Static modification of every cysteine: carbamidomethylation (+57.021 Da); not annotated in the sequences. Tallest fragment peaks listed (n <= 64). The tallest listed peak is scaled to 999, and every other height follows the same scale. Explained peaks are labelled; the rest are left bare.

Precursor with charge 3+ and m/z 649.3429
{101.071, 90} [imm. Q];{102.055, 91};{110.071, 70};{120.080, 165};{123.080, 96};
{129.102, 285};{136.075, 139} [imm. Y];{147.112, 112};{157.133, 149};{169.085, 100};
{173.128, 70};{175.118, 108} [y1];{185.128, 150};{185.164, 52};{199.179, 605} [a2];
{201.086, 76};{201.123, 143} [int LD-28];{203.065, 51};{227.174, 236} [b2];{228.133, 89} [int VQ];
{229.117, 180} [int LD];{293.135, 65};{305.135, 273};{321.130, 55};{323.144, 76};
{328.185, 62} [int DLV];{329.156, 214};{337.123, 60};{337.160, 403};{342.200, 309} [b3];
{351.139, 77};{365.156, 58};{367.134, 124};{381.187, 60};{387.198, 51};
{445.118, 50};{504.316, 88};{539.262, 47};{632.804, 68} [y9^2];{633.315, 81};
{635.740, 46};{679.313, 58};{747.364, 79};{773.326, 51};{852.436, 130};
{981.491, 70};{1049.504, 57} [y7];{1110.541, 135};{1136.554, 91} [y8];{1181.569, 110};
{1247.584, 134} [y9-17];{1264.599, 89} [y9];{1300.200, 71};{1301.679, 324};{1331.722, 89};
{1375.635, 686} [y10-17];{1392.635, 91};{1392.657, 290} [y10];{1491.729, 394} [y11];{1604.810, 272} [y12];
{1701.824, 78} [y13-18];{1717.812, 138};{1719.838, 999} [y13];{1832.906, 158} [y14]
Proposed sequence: LLDLVQQSCNYK(cr)QLR (prob. 35%)

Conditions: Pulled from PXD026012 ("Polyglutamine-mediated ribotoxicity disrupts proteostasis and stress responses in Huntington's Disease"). The study's record names Homo sapiens and Mus musculus. Sample details: method: HCD, Orbitrap MS/MS peak list (MaxQuant). Peptides were generated by digestion with trypsin. Fragment m/z values are singly charged equivalents where a charge could be assigned, and as recorded otherwise.